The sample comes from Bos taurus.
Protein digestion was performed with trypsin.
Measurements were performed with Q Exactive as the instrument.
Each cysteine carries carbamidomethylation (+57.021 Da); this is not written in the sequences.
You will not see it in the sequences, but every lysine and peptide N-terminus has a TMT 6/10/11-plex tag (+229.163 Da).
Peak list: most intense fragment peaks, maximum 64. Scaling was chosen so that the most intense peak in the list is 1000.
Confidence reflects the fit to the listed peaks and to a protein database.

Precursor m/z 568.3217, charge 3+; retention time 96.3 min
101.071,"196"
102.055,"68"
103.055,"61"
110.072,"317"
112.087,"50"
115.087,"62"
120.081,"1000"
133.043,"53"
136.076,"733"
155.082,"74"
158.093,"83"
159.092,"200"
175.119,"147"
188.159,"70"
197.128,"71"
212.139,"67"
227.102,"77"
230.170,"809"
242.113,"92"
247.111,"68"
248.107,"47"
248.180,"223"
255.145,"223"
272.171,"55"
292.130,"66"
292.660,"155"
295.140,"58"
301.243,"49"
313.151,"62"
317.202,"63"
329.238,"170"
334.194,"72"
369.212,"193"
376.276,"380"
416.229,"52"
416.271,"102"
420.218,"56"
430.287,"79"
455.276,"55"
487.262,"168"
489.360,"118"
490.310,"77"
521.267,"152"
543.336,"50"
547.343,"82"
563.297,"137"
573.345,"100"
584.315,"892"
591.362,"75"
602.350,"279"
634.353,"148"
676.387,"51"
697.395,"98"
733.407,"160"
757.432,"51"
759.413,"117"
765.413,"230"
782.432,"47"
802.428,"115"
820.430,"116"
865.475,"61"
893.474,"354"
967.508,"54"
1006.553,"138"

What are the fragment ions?
m/z 175.119: y(1)
m/z 272.171: y(2)
m/z 487.262: y(5)
m/z 584.315: y(6)
m/z 292.660: y(6)(2+)
m/z 697.395: y(7)
m/z 329.238: b(1)
m/z 416.271: b(2)
m/z 602.350: b(3)
m/z 765.413: b(4)
m/z 893.474: b(5)
m/z 1006.553: b(6)
m/z 158.093: y(1)-NH3
m/z 255.145: y(2)-NH3
m/z 301.243: a(1)
m/z 865.475: a(5)
m/z 242.113: internal PGS
m/z 313.151: internal PGSA
m/z 101.071: Q immonium
m/z 112.087: R-NH3 immonium
m/z 136.076: Y immonium
m/z 159.092: W immonium
m/z 230.170: cleaved tag

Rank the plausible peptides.
VSWYQLIPGSAPR
Probability: 99%
Other possibilities: none in contention

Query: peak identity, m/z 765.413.
The peak at m/z 765.413 is assigned to b(4), which represents the first 4 residues (VSWY), charge 1+.

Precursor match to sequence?
The deviation from the calculated m/z of 568.3208 is +1.6 ppm.

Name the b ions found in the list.
b1, b2, b3, b4, b5 and b6.

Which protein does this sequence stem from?
IGL@ protein (IGL@, Q3T101), residues 53 to 65 (other genes whose proteins hold it: 12).